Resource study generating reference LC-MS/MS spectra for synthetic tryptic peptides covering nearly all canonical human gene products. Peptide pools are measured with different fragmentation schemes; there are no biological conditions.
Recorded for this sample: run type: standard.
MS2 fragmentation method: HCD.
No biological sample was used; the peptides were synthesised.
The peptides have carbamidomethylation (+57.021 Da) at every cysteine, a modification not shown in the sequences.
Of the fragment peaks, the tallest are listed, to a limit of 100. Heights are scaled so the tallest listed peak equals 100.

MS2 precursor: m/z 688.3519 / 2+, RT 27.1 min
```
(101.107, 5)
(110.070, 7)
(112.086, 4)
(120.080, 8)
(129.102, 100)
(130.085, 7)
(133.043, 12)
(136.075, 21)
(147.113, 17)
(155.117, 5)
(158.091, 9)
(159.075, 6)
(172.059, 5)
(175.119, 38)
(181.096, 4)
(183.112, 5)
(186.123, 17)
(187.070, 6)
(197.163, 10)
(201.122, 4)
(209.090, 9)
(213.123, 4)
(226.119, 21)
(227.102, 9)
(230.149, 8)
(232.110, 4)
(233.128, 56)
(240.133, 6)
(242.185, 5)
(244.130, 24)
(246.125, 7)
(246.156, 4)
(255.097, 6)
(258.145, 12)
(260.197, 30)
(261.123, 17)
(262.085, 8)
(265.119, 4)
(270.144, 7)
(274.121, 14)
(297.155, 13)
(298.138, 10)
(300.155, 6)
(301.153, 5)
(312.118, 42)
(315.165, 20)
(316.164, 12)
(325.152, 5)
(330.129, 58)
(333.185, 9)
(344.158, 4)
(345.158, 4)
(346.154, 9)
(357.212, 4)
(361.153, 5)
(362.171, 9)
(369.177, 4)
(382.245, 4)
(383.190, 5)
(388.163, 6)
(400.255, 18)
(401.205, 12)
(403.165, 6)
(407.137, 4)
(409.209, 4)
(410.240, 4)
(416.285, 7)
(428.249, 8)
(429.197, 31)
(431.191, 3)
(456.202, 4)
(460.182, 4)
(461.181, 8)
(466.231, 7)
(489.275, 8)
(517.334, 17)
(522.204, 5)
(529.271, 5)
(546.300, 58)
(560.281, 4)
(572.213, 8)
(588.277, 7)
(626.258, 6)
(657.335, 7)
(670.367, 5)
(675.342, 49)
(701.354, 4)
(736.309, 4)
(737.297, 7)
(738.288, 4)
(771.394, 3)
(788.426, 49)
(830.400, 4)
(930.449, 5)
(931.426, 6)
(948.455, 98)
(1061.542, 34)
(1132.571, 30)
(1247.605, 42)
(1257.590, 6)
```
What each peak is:
* 175.12 = y1
* 246.16 = y2
* 333.19 = y3
* 489.28 = y5
* 546.30 = y6
* 675.34 = y7
* 788.43 = y8
* 948.46 = y9
* 1061.54 = y10
* 1132.57 = y11
* 1247.61 = y12
* 244.13 = b2
* 315.17 = b3
* 428.25 = b4
* 588.28 = b5
* 701.35 = b6
* 830.40 = b7
* 158.09 = y1-NH3
* 316.16 = y3-NH3
* 529.27 = y6-NH3
* 657.34 = y7-H2O
* 771.39 = y8-NH3
* 930.45 = y9-H2O
* 931.43 = y9-NH3
* 226.12 = b2-H2O
* 227.10 = b2-NH3
* 297.16 = b3-H2O
* 298.14 = b3-NH3
* 410.24 = b4-H2O
* 101.11 = a1
* 400.26 = a4
* 560.28 = a5
* 159.08 = internal-SA
* 187.07 = internal-DA
* 240.13 = internal-VSA-H2O
* 246.13 = internal-LC-CO
* 258.15 = internal-VSA
* 274.12 = internal-LC
* 300.16 = internal-DAL
* 301.15 = internal-GGVS
* 345.16 = internal-ALC
* 403.17 = internal-CLE
* 460.18 = internal-DALC
* 112.09 = imm(R-NH3)
* 133.04 = imm(C(cam))
ID: KDALCLEGGVSAR (prob. 99%)
Chemical formula: C56H98N18O20S; Monoisotopic mass: 1374.6925 Da; Precursor error: -2.4 ppm; Explained intensity: 52%; Bond coverage: 11 of 12; Neutral mass: 1374.689 Da; Residues whose order the peaks leave open: G9-V10